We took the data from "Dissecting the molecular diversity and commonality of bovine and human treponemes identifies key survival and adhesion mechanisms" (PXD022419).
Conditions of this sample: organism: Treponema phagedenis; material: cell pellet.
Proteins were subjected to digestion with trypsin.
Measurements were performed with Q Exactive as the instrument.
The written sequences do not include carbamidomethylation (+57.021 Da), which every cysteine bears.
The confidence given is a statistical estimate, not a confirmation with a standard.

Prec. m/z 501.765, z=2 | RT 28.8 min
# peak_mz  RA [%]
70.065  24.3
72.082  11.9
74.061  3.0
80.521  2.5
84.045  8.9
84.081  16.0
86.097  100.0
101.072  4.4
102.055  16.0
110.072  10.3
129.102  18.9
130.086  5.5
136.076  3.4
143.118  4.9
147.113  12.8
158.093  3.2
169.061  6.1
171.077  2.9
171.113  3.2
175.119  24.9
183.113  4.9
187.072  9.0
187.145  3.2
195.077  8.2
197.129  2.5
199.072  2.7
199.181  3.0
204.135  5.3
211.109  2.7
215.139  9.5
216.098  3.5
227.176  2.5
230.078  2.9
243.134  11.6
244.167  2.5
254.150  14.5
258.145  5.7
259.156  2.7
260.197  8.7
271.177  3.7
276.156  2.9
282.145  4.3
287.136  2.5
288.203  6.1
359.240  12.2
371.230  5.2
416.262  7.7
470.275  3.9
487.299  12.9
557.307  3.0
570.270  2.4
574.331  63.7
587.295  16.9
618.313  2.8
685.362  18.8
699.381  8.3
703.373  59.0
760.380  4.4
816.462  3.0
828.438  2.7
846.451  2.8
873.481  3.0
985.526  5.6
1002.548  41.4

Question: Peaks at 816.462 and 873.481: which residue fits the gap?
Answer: Observed 57.019, residue mass 57.021, matched to glycine (G).

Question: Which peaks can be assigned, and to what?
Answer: 175.119 y1 +R | 288.203 y2 +I | 359.240 y3 +A | 487.299 y4 +Q | 574.331 y5 +S | 703.373 y6 +E | 816.462 y7 +I | 873.481 y8 +G | 187.072 b2 +EG | 158.093 y1-NH3 | 271.177 y2-NH3 | 470.275 y4-NH3 | 557.307 y5-NH3 | 685.362 y6-H2O | 169.061 b2-H2O | 282.145 b3-H2O | 102.055 a1 | 143.118 int. GI-CO | 171.113 int. GI | 215.139 int. IE-CO | 216.098 int. SQ | 243.134 int. IE | 287.136 int. SQA | 84.045 Imm-E-H2O | 86.097 Imm-L/I | 101.072 Imm-Q

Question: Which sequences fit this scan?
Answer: {"EGIESQAIR": "confident"}

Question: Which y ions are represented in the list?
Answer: y1, y2, y3, y4, y5, y6, y7 and y8.

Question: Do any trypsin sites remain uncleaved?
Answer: No.